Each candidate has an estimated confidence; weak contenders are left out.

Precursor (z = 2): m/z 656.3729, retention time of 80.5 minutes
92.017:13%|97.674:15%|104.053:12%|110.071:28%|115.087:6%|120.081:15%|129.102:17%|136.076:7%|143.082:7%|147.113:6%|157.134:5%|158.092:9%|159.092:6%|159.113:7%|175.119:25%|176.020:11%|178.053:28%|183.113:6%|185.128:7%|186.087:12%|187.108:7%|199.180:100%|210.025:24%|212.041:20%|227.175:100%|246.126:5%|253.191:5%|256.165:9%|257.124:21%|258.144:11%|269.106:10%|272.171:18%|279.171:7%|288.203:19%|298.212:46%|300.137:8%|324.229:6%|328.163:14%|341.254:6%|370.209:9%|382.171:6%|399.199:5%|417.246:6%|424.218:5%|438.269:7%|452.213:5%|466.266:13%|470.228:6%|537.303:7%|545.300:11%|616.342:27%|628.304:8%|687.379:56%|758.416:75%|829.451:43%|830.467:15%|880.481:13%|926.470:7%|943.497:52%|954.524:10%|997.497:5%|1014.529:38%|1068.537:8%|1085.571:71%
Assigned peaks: 175.119 y1+ +R, 288.203 y2+ +L, 417.246 y3+ +E, 545.300 y4+ +Q, 616.342 y5+ +A, 687.379 y6+ +A, 758.416 y7+ +A, 829.451 y8+ +A, 943.497 y9+ +N, 1014.529 y10+ +A, 1085.571 y11+ +A, 227.175 b2+ +LL, 298.212 b3+ +A, 158.092 y1-NH3+, 926.470 y9-NH3+, 1068.537 y11-NH3+, 466.266 b5-NH3+, 537.303 b6-NH3+, 199.180 a2+, 115.087 internal AA-CO, 143.082 internal AA, 157.134 internal LA-CO, 185.128 internal LA, 186.087 internal AN, 256.165 internal LAA, 257.124 internal AAN, 328.163 internal AANA, 370.209 internal LAAN
Top hit: LLAANAAAAQELR, probability 99%
Mods: none | Calculated monoisotopic mass: 1310.7306 Da | Error: +0.5 ppm | Backbone bonds with an ion: 11 of 12 | Taxon: Leishmania tarentolae

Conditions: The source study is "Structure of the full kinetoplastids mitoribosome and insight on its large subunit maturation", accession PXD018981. The study covers Leishmania tarentolae and Trypanosoma cruzi cruzi. The enzyme used for digestion was trypsin. Instrument and fragmentation method: Q Exactive, HCD.